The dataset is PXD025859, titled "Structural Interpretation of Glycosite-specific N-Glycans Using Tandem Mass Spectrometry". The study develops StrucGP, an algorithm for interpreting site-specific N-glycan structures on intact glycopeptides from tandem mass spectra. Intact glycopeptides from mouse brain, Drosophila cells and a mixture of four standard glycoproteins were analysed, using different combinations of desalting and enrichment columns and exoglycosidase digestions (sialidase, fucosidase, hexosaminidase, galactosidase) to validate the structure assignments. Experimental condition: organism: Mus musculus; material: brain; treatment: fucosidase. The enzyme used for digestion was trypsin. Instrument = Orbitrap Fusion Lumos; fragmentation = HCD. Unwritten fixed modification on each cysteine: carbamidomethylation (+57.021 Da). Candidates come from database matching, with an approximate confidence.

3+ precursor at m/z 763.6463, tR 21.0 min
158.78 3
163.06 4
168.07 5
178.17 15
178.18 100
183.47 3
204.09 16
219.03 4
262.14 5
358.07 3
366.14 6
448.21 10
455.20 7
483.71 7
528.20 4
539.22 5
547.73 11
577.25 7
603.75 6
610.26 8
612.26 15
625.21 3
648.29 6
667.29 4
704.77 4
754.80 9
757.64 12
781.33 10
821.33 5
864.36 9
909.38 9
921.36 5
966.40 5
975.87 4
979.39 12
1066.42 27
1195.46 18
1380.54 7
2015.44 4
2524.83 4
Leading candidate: HQSEQGNQGQESDSEAEGEDK (99%)
Formula: C87H133N29O44
Calculated mass: 2287.9061 Da
Error: +4.8 ppm
Cleavages seen: 13 of 20
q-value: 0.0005
From protein: SPARC-like protein 1 (Sparcl1, P70663)
Location: 259-279
Taxon: Mus musculus
Neutral mass: 2287.917 Da
Stretches of unproven order: H1-Q5, S14-E15, G18-E19, D20-K21
Annotated peaks: {"262.14": "y2+", "448.21": "y4+", "577.25": "y5+", "648.29": "y6+", "864.36": "y8+", "979.39": "y9+", "1066.42": "y10+", "1195.46": "y11+", "1380.54": "y13+", "754.80": "y14++", "610.26": "b5+", "667.29": "b6+", "781.33": "b7+", "909.38": "b8+", "455.20": "b8++", "966.40": "b9+", "483.71": "b9++", "547.73": "b10++", "612.26": "b11++", "821.33": "b15++", "921.36": "b17++", "539.22": "b10-NH3++", "603.75": "b11-NH3++", "704.77": "b13-NH3++", "757.64": "prec-H2O+++"}